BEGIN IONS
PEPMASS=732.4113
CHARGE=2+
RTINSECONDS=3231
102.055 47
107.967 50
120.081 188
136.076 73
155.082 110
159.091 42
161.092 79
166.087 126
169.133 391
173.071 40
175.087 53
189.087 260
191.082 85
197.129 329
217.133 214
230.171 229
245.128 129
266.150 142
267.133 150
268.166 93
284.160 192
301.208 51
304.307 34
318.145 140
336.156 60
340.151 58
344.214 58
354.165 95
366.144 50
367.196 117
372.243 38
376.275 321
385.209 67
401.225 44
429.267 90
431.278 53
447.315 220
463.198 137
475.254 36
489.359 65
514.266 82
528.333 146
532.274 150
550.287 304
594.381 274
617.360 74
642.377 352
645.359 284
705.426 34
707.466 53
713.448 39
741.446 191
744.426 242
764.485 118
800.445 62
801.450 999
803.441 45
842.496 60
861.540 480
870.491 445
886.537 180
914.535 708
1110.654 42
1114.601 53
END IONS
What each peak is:
y1 +F	166.087
y2 +T	267.133
y3 +S	354.165
y5 +PV	550.287
b1 +(tmt)-N	344.214
b2 +M	475.254
b3 +G	532.274
b4 +L	645.359
b5 +V	744.426
b6 +G	801.450
b7 +I	914.535
b9 +PV	1110.654
y3-H2O	336.156
b3-H2O	514.266
a4	617.360
a7	886.537
int PVS-H2O	266.150
int GIP	268.166
int PVS	284.160
int PVST	385.209
imm F	120.081
intact tag	230.171
Peptide matches: {"(tmt)-NMGLVGIPVSTF": "very high"}
PTMs: a TMT 6/10/11-plex tag on the N-terminus
Elemental formula: C64[13C]4H111N14[15N]O18S
Error: +1.6 ppm
Cleavages seen: 10 of 11
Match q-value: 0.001
Taxon: Rattus norvegicus
Neutral mass: 1462.808 Da
Termini: one end was not made by the enzyme
Residues whose order the peaks leave open: P8-V9

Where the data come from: Taxonomy: Rattus norvegicus. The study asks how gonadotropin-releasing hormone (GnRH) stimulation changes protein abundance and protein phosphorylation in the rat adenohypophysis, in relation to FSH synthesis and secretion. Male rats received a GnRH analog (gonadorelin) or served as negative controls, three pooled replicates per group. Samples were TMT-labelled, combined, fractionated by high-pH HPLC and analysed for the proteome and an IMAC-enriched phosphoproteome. The sample: material: adenohypophysis; multiplexed conditions: negative control and GnRH (gonadorelin) treated. Proteolytic enzyme: trypsin. The spectra come from Q Exactive HF, and fragmentation was by HCD.